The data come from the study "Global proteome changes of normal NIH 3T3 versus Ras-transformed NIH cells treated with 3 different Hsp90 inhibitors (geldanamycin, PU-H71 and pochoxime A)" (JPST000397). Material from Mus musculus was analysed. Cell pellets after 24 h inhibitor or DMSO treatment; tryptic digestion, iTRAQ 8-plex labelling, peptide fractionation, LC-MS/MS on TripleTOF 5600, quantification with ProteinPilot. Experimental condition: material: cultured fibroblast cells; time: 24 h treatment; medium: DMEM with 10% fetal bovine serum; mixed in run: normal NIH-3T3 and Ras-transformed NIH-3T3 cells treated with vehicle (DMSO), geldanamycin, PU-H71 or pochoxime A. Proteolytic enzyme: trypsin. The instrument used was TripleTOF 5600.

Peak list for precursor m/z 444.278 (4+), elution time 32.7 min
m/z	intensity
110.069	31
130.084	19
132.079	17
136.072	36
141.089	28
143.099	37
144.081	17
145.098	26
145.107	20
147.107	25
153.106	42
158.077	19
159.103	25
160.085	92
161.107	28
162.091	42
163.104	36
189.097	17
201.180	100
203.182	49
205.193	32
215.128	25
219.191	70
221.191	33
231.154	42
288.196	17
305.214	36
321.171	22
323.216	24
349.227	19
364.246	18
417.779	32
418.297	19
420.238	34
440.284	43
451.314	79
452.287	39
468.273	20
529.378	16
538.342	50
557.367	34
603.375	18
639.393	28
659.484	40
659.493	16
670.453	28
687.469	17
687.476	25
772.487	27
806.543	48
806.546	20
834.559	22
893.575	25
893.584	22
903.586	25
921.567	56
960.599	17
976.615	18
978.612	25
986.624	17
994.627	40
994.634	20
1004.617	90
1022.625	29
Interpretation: (+304.21)-RLIFSTITSK(+304.21) (confidence 99%)
Modified residues: an iTRAQ 8-plex tag on the N-terminus and an iTRAQ 8-plex tag on K10 | Chemical formula: C67[13C]14H140N20[15N]2O21 | Monoisotopic mass: 1773.0974 Da | Protein match: 26S proteasome regulatory subunit 6B (Psmc4, P54775) | Observed mass: 1773.083 Da
Fragment matches:
| m/z | ion |
|---|---|
| 1004.617 | b6-H2O |
| 451.314 | y1 |
| 921.567 | b5 |
| 538.342 | y2 |
| 659.484 | a3 |
| 994.627 | a6 |
| 452.287 | b5-H2O++ |
| 557.367 | b2-NH3 |
| 417.779 | b4++ |
| 1022.625 | b6 |
| 639.393 | y3 |
| 670.453 | b3-NH3 |
| 687.476 | b3 |
| 903.586 | b5-H2O |
| 893.584 | a5 |
| 834.559 | b4 |
| 806.546 | a4 |